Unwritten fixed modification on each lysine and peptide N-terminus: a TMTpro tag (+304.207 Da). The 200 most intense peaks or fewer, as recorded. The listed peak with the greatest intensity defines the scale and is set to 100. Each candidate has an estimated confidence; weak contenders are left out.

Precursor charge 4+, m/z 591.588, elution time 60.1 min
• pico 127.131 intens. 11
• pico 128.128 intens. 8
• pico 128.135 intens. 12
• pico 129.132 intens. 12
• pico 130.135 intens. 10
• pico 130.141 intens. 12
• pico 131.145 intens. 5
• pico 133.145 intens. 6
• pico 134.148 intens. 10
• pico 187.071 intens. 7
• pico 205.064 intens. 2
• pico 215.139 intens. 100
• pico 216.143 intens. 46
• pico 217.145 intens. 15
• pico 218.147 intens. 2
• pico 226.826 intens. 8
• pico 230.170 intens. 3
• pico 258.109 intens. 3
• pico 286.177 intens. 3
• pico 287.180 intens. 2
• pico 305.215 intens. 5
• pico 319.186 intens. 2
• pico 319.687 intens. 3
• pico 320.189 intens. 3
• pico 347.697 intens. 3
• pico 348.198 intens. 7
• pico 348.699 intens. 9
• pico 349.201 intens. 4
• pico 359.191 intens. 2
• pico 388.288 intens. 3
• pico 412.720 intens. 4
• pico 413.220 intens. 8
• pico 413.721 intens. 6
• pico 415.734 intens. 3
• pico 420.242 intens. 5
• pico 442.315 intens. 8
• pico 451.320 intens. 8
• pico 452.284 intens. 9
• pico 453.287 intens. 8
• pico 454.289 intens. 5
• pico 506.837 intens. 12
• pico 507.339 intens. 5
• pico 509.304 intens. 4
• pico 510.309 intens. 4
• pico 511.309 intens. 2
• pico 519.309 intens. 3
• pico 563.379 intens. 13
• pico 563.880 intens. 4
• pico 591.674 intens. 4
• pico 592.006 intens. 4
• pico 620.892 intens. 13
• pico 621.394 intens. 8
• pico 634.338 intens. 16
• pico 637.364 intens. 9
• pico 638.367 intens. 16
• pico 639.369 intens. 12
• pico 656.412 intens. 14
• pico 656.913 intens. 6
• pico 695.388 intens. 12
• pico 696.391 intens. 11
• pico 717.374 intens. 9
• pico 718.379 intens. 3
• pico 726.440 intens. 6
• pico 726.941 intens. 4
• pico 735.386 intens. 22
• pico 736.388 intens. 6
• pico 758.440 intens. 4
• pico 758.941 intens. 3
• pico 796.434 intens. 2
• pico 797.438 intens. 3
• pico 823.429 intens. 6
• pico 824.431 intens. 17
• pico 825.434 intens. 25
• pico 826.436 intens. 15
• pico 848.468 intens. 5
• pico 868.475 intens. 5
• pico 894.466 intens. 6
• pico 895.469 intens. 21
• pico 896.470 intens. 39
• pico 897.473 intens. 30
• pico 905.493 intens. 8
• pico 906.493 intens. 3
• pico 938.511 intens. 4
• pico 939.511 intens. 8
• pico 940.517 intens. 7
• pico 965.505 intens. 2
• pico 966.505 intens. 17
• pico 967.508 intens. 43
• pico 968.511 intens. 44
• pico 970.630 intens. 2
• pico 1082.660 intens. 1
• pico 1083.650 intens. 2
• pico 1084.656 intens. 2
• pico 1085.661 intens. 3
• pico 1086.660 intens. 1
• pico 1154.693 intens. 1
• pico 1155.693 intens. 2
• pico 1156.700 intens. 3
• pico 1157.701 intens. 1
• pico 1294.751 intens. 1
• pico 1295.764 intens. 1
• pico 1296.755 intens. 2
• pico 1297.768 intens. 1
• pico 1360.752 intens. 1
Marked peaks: reporter ion 127.131, reporter ion 128.128, reporter ion 128.135, reporter ion 129.132, reporter ion 130.135, reporter ion 130.141, reporter ion 131.145, reporter ion 133.145, reporter ion 134.148, tag ion 305.215, b1 420.242, y2++ 442.315, y1 451.320, y3++ 506.837, y3++ iso1 507.339, b2 519.309, y4++ 563.379, y4++ iso1 563.880, y5++ 620.892, y5++ iso1 621.394, b3 634.338, y6++ 656.412, y6++ iso1 656.913, b4-H2O 717.374, b4-H2O iso1 718.379, y8-CH4SO++ 726.440, y8-CH4SO++ iso1 726.941, b4 735.386, b4 iso1 736.388, y8++ 758.440, y8++ iso1 758.941, b5 848.468, b6 905.493, b6 iso1 906.493
Best match: DVDTLGM[Oxidation]ADIEKK
ID confidence: confident, 99%
Lower-ranked matches: none close
Elemental formula: C84[13C]21H178N18[15N]6O33S; Monoisotopic mass: 2362.3235 Da; Intensity explained: 30%; Backbone bonds with an ion: 12 of 12; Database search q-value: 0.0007; Observed mass: 2362.323 Da; Order not shown by the fragments: none

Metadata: Cleavage enzyme: trypsin. MS used: Orbitrap Fusion Lumos.